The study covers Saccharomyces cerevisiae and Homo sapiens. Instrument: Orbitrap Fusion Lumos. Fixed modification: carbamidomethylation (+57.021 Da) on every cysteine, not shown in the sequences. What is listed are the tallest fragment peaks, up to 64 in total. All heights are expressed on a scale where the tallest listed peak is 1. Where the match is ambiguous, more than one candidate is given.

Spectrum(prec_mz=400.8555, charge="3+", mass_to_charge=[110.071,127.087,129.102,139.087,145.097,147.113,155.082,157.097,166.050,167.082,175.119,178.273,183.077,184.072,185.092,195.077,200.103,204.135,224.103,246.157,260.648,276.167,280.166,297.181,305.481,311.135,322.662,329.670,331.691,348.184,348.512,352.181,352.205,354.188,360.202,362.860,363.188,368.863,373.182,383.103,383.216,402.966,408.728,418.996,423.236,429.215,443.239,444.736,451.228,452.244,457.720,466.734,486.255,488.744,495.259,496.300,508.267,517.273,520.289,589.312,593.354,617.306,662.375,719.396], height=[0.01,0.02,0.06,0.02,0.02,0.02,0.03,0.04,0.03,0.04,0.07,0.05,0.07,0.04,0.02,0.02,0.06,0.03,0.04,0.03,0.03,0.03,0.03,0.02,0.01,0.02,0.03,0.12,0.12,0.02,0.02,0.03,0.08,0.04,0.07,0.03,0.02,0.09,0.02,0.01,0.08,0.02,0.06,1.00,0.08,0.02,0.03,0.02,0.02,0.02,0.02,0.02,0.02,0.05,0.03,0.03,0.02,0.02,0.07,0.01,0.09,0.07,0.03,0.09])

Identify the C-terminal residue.
R = arginine.

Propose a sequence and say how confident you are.
AQSPGS[Phospho]PLHAR, almost certain

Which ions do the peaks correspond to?
110.071 → imm H
175.119 → y1
183.077 → b2-NH3
200.103 → b2
246.157 → y2
297.181 → y5^2+
305.481 → y8^3+
331.691 → y6-H3PO4^2+
360.202 → y7-H3PO4^2+
383.216 → y3
408.728 → y8-H3PO4^2+
429.215 → b9-H3PO4^2+
452.244 → y9-H3PO4^2+
457.720 → y8^2+
496.300 → y4
593.354 → y5
662.375 → y6-H3PO4
719.396 → y7-H3PO4